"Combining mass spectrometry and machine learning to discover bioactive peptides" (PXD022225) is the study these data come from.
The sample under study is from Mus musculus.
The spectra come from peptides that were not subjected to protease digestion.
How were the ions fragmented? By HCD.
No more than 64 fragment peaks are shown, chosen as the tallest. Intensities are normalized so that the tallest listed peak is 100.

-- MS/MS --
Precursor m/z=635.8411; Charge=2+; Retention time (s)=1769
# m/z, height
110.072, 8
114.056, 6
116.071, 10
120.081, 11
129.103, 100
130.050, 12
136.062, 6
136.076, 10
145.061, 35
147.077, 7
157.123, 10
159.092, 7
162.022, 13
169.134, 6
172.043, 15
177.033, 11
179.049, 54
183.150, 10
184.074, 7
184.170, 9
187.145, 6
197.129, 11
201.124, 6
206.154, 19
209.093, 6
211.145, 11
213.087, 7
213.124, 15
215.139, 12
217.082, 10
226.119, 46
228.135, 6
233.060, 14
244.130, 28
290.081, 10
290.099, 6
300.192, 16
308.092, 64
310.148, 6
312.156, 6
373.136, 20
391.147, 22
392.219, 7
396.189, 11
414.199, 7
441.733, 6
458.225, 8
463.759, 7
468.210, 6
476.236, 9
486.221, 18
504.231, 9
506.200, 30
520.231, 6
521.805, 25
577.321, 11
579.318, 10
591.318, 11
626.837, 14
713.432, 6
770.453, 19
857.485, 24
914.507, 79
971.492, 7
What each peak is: 300.192 [y3+] | 713.432 [y7+] | 770.453 [y8+] | 857.485 [y9+] | 914.507 [y10+] | 521.805 [y11++] | 579.318 [y12++] | 114.056 [b1+] | 414.199 [b4+] | 971.492 [b10+] | 591.318 [b12++] | 396.189 [b4-H2O+] | 626.837 [prec-H2O++]
Rank 1: (+42.01)-ADKGSGGSRLPLA (99%)
Chemical formula: C53H91N17O19
Precursor mass error: -0.1 ppm
Matched intensity: 23%
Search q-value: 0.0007